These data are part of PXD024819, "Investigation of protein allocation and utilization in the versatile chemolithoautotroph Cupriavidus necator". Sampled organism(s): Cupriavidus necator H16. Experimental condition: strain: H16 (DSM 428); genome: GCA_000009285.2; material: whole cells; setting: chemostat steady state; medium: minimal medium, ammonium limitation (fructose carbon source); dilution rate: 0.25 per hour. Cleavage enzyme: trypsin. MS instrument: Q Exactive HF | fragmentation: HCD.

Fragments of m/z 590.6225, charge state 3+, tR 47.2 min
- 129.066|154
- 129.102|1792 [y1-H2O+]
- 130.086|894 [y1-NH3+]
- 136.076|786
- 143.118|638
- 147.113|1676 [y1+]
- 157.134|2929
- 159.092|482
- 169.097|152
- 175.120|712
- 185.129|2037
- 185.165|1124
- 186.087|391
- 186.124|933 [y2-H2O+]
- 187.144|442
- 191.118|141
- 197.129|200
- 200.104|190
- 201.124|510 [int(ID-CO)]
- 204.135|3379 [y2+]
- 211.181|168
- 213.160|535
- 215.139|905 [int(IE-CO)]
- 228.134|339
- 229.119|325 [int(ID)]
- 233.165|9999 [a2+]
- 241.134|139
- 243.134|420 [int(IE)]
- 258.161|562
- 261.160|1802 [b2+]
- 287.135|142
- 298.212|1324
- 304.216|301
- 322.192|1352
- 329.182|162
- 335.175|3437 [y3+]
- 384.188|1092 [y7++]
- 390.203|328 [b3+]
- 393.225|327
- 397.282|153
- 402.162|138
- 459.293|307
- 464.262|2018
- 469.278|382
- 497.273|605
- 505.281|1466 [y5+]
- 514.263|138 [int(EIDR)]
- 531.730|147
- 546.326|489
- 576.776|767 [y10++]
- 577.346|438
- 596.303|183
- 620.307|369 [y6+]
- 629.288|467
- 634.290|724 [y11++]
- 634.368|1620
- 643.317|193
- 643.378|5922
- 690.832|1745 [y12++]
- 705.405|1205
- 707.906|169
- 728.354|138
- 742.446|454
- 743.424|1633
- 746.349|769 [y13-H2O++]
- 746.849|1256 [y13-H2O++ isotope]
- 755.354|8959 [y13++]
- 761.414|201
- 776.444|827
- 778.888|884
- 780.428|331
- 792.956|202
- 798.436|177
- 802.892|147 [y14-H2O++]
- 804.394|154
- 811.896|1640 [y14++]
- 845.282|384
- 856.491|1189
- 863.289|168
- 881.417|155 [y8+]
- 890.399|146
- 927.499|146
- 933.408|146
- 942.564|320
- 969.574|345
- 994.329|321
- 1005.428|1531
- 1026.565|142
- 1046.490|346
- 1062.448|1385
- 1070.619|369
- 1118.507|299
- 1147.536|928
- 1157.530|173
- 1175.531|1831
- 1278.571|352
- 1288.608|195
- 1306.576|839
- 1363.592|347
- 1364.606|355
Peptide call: FIEIDRDNFDGIMGK (confidence 0.99)
Modified residues: none
Chemical formula: C78H120N20O25S
Calculated monoisotopic mass: 1768.8454 Da
Bonds covered: 12 of 14
Protein: Type VI secretion system contractile sheath small subunit (tssB, Q0JYF8)
Neutral mass: 1768.846 Da
Order not shown by the fragments: R6-D7, G11-I12